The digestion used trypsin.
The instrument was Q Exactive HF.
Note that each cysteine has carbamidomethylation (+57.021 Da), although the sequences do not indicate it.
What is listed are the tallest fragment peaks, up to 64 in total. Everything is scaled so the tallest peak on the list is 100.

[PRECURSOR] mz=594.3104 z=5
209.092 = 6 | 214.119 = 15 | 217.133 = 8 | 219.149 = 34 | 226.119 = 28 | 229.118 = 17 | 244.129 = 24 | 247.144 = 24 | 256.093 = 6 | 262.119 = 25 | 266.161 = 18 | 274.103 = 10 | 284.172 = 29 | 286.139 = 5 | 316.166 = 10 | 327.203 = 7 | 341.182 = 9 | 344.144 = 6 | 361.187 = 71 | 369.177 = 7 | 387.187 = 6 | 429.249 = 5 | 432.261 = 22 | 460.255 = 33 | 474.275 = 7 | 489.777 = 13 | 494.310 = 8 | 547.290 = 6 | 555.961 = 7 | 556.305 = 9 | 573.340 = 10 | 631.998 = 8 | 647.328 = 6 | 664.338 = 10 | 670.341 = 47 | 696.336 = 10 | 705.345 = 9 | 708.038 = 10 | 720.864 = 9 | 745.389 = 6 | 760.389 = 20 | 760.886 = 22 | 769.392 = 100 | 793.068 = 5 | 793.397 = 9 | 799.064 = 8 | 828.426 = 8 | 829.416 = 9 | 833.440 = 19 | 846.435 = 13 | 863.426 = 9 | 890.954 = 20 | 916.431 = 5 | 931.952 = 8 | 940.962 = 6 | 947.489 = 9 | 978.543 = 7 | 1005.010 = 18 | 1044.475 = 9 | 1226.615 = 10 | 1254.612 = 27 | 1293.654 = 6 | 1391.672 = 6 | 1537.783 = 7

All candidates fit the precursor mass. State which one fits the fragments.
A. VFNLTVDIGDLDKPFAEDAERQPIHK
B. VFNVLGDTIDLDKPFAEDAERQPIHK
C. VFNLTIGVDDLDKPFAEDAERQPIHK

The answer is B, VFNVLGDTIDLDKPFAEDAERQPIHK. b and y ions with a match: 20 for A, 25 for B and 20 for C.

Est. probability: 0.99
Peaks accounted for:
- 214.12: internal-NV
- 219.15: a2
- 226.12: internal-QP
- 229.12: internal-ID
- 244.13: internal-DK
- 247.14: b2
- 256.09: internal-GDT-H2O
- 262.12: internal-FN
- 266.16: y2-H2O
- 274.10: internal-GDT
- 284.17: y2
- 286.14: internal-LGD
- 316.17: internal-PFA
- 327.20: internal-NVL
- 341.18: internal-DKP
- 344.14: internal-DLD
- 361.19: b3
- 387.19: internal-LGDT
- 432.26: a4
- 460.26: b4
- 474.28: internal-FNVL
- 489.78: y8++
- 494.31: y4
- 547.29: y9++
- 555.96: y14+++
- 573.34: b5
- 632.00: y16+++
- 647.33: y11++
- 670.34: y17+++
- 708.04: y18+++
- 720.86: y12++
- 745.39: b7
- 760.39: y13-H2O++
- 760.89: y13-NH3++
- 769.39: y13++
- 799.06: y21+++
- 828.43: b8-H2O
- 829.42: b8-NH3
- 833.44: y14++
- 846.44: b8
- 890.95: y15++
- 947.49: y16++
- 978.54: y8
- 1005.01: y17++
- 1293.65: y11
- 1537.78: y13